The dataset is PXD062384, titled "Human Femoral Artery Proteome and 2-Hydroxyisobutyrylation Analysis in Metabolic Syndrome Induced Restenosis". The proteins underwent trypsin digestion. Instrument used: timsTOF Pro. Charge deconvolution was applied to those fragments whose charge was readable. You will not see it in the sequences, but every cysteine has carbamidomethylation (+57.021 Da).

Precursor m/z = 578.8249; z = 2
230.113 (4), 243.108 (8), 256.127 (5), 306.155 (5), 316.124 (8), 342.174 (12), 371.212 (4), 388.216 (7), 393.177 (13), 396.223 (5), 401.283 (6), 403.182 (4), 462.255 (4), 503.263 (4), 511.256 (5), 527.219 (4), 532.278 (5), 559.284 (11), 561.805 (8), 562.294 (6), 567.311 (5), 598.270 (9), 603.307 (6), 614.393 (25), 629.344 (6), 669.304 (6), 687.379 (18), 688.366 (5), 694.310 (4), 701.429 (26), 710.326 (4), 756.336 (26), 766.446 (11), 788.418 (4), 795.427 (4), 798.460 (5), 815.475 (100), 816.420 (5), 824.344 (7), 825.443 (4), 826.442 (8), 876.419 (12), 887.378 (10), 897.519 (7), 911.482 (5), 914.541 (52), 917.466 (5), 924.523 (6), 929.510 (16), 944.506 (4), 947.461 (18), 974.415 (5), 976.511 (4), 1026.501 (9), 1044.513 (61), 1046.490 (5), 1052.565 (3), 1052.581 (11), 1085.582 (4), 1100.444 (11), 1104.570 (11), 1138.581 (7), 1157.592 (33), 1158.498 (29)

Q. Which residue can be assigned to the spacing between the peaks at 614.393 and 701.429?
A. The spacing comes out at 87.036. That corresponds to serine (S), residue mass 87.032.

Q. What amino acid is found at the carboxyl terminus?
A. R (arginine).

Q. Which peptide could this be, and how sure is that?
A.
* NQVNSGGVLLR [99%]

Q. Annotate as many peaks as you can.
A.
- b2, 243.108
- NSGG internal, 316.124
- b3, 342.174
- y3, 401.283
- y6, 614.393
- y7, 701.429
- y8-NH3, 798.460
- y8, 815.475
- y9-NH3, 897.519
- y9, 914.541

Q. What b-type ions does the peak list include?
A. b2 and b3.

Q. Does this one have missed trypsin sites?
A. No, none.

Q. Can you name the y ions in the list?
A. y3, y6, y7, y8 and y9.

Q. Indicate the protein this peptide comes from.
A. Complement C1q subcomponent subunit C (C1QC, P02747), residues 200 to 210.